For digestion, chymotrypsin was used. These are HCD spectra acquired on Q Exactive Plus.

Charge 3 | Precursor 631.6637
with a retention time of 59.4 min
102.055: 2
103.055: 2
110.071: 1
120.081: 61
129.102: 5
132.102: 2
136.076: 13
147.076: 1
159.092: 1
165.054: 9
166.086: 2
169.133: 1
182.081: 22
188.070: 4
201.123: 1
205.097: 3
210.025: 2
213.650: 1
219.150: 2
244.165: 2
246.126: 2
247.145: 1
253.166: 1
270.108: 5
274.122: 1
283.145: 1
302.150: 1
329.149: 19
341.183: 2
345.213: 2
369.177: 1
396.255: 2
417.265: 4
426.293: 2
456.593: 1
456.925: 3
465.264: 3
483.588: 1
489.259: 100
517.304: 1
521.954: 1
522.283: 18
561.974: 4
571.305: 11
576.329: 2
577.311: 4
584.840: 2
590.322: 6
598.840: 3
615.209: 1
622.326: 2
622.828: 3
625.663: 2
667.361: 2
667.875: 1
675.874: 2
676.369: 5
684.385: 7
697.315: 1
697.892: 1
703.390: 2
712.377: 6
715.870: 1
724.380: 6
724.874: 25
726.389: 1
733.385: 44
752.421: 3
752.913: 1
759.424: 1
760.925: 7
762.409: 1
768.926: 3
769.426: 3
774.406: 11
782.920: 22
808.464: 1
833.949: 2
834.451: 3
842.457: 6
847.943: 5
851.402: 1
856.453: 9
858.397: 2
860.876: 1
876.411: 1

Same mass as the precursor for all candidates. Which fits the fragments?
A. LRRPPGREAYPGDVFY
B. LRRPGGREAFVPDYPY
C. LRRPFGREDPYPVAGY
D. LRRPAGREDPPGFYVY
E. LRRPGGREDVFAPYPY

A, i.e. LRRPPGREAYPGDVFY.

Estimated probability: 99%
Ions assigned:
102.055 → imm(E)
120.081 → imm(F)
136.076 → imm(Y)
182.081 → y(1)
213.650 → b(3)++
219.150 → int. VF-CO
247.145 → int. VF
253.166 → b(2)-NH3
270.108 → int. PGD
329.149 → y(2)
369.177 → int. PGDV
417.265 → b(7)++
426.293 → b(3)
517.304 → b(9)++
590.322 → b(10)-NH3++
598.840 → b(10)++
625.663 → p-H2O+++
667.361 → b(12)-NH3++
675.874 → b(12)++
697.315 → y(6)
724.380 → b(13)-H2O++
724.874 → b(13)-NH3++
733.385 → b(13)++
774.406 → b(14)-NH3++
782.920 → b(14)++
847.943 → b(15)-NH3++
856.453 → b(15)++